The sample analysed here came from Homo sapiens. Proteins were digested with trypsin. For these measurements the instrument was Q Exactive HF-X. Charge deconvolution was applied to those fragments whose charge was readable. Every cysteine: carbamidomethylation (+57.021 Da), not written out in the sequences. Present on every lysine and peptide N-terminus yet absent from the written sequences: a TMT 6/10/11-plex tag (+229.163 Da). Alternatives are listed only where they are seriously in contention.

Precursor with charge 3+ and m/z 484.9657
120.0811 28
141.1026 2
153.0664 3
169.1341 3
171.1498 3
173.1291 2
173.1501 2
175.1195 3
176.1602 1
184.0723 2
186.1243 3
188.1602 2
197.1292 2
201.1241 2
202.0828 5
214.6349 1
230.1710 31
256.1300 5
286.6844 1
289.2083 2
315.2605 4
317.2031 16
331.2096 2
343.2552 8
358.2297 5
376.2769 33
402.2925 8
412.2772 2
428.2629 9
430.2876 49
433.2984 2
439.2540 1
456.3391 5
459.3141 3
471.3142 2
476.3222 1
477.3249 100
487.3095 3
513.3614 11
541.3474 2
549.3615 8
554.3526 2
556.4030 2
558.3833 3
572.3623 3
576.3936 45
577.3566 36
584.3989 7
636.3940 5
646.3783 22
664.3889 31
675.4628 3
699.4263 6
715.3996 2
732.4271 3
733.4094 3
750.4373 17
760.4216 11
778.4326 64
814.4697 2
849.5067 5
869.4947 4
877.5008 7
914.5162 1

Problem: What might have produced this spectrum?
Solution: SLFSNVVTK (confident)

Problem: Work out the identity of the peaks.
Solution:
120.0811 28 imm. F
141.1026 2 ?
153.0664 3 ?
169.1341 3 ?
171.1498 3 ?
173.1291 2 internal VT-CO
173.1501 2 ?
175.1195 3 ?
176.1602 1 ?
184.0723 2 internal SN-H2O
186.1243 3 ?
188.1602 2 ?
197.1292 2 ?
201.1241 2 internal VT
202.0828 5 internal SN
214.6349 1 ?
230.1710 31 cleaved tag
256.1300 5 ?
286.6844 1 ?
289.2083 2 a1
315.2605 4 ?
317.2031 16 b1
331.2096 2 ?
343.2552 8 ?
358.2297 5 ?
376.2769 33 y1
402.2925 8 a2
412.2772 2 b2-H2O
428.2629 9 ?
430.2876 49 b2
433.2984 2 ?
439.2540 1 ?
456.3391 5 ?
459.3141 3 y2-H2O
471.3142 2 ?
476.3222 1 ?
477.3249 100 y2
487.3095 3 ?
513.3614 11 ?
541.3474 2 ?
549.3615 8 a3
554.3526 2 ?
556.4030 2 ?
558.3833 3 y3-H2O
572.3623 3 ?
576.3936 45 y3
577.3566 36 b3
584.3989 7 ?
636.3940 5 a4
646.3783 22 b4-H2O
664.3889 31 b4
675.4628 3 y4
699.4263 6 ?
715.3996 2 ?
732.4271 3 ?
733.4094 3 ?
750.4373 17 a5
760.4216 11 b5-H2O
778.4326 64 b5
814.4697 2 ?
849.5067 5 a6
869.4947 4 ?
877.5008 7 b6
914.5162 1 ?

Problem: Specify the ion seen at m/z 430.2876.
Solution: That peak, m/z 430.2876, is b2: the first 2 residues (SL), charge 1+.

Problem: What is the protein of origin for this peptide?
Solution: Bifunctional purine biosynthesis protein ATIC (ATIC, P31939), residues 398 to 406.

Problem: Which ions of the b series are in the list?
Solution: b1, b2, b3, b4, b5 and b6.

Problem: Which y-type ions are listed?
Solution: y1, y2, y3 and y4.